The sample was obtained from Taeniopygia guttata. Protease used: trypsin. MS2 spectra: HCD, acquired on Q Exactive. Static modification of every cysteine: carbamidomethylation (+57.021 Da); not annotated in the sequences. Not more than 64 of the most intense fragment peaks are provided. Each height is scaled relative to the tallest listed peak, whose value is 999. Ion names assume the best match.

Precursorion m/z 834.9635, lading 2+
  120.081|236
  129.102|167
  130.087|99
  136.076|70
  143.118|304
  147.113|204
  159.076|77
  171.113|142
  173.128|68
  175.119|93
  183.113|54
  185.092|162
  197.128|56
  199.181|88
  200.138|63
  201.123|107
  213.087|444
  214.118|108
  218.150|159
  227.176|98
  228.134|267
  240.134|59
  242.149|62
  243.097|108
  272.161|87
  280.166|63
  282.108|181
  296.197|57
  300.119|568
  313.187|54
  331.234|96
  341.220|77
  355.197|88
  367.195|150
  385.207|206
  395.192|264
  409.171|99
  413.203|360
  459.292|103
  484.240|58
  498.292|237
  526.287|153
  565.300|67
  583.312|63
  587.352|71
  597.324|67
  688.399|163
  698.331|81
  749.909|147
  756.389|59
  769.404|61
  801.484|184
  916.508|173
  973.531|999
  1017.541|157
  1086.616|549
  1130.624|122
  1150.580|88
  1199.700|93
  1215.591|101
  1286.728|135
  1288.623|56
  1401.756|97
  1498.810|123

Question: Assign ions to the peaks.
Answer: 973.531 -> y_9 | 300.119 -> int. PDS | 1086.616 -> y_10 | 213.087 -> int. PD | 413.203 -> int. PDSL | 143.118 -> a_2 | 147.113 -> y_1 | 801.484 -> y_7 | 282.108 -> int. PDS-H2O | 916.508 -> y_8 | 129.102 -> y_1-H2O | 688.399 -> y_6 | 185.092 -> int. PD-CO | 218.150 -> y_2 | 526.287 -> int. PDSLL | 749.909 -> y_14(2+) | 171.113 -> b_2 | 1286.728 -> y_12 | 1498.810 -> y_14 | 201.123 -> y_2-NH3 | 459.292 -> y_4 | 130.087 -> y_1-NH3 | 227.176 -> int. LL | 1401.756 -> y_13 | 331.234 -> y_3 | 1199.700 -> y_11 | 199.181 -> int. LL-CO | 587.352 -> y_5 | 565.300 -> b_6-H2O | 583.312 -> b_6 | 200.138 -> y_2-H2O | 242.149 -> int. QL | 197.128 -> int. VP | 313.187 -> int. QLA

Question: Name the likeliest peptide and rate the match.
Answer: {"AVPDSLLGDLTQQLAK": "confident"}

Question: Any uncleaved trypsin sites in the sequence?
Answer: No, none.

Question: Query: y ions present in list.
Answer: y1, y2, y3, y4, y5, y6, y7, y8, y9, y10, y11, y12, y13 and y14.

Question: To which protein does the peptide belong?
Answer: Macrophage migration inhibitory factor (B5FYD1), residues 14 to 29 (not unique: other genes encoding it, 2).